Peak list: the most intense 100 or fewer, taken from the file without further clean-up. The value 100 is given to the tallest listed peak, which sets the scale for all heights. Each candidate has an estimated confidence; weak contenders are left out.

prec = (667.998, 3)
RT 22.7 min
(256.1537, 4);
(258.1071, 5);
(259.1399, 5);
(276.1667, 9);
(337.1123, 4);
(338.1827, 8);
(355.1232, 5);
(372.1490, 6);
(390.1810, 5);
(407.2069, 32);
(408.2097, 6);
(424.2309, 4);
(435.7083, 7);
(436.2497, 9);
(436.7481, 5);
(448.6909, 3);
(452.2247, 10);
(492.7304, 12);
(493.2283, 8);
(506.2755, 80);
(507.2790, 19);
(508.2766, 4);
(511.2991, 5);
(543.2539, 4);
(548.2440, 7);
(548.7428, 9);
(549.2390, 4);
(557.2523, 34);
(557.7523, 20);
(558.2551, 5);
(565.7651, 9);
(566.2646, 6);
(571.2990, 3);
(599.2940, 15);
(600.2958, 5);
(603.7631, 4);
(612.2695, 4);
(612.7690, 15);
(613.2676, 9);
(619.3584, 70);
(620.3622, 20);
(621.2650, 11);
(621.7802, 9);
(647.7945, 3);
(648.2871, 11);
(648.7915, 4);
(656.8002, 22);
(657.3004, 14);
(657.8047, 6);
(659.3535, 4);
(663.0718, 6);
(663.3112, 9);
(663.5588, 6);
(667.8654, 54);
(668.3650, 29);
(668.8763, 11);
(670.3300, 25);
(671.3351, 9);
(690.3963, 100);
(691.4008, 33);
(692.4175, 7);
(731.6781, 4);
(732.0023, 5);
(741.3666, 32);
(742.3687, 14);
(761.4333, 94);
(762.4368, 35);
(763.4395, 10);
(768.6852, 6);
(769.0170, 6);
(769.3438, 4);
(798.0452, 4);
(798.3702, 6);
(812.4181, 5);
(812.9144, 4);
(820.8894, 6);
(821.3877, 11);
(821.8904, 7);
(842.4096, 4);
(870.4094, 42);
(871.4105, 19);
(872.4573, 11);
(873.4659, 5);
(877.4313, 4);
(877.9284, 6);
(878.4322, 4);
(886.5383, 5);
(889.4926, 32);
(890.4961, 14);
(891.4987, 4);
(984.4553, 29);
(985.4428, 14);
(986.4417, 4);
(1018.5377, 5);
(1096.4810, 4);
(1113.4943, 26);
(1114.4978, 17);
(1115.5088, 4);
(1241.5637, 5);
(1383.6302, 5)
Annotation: 276.1667 y2; 407.2069 y3; 506.2755 y4; 619.3584 y5; 690.3963 y6; 761.4333 y7; 889.4926 y8; 1018.5377 y9; 452.2247 b5; 599.2940 b6; 670.3300 b7; 741.3666 b8; 870.4094 b9; 435.7083 b9²⁺; 984.4553 b10; 492.7304 b10²⁺; 1113.4943 b11; 557.2523 b11²⁺; 1241.5637 b12; 656.8002 b13²⁺; 1383.6302 b14; 259.1399 y2-NH3; 390.1810 y3-NH3; 548.2440 b11-H2O²⁺; 548.7428 b11-NH3²⁺; 612.2695 b12-H2O²⁺; 612.7690 b12-NH3²⁺; 647.7945 b13-H2O²⁺; 648.2871 b13-NH3²⁺; 424.2309 a5; 571.2990 a6; 842.4096 a9; 258.1071 int. EQ; 372.1490 int. NEQ; 408.2097 y3 M+1; 493.2283 b10²⁺ M+1; 507.2790 y4 M+1; 557.7523 b11²⁺ M+1; 558.2551 b11²⁺ M+2; 600.2958 b6 M+1; 613.2676 b12-NH3²⁺ M+1; 620.3622 y5 M+1; 648.7915 b13-NH3²⁺ M+1; 657.3004 b13²⁺ M+1; 657.8047 b13²⁺ M+2; 671.3351 b7 M+1; 691.4008 y6 M+1; 742.3687 b8 M+1; 762.4368 y7 M+1; 763.4395 y7 M+2; 871.4105 b9 M+1; 890.4961 y8 M+1; 891.4987 y8 M+2; 1114.4978 b11 M+1; 1115.5088 b11 M+2
Shortlist:
#1 SGVAHFAAENEQAAIVMTR (very high, 99%)
Modified residues: none | Formula: C85H136N26O28S | Bond coverage: 13 of 18 | Residues the ladder does not order: S1-H5, T18-R19

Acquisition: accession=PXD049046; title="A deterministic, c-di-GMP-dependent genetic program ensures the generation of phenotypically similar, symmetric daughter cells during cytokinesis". Species: Myxococcus xanthus. Conditions of this sample: material: cells; treatment: biotin 100 µM and cephalexin 35 µg/ml; time: 4 h; medium: 1% CTT liquid medium; extract: streptavidin enrichment of biotinylated proteins, on-bead tryptic digest. Protease used: trypsin. Spectra were recorded on Orbitrap Exploris 480 using HCD fragmentation.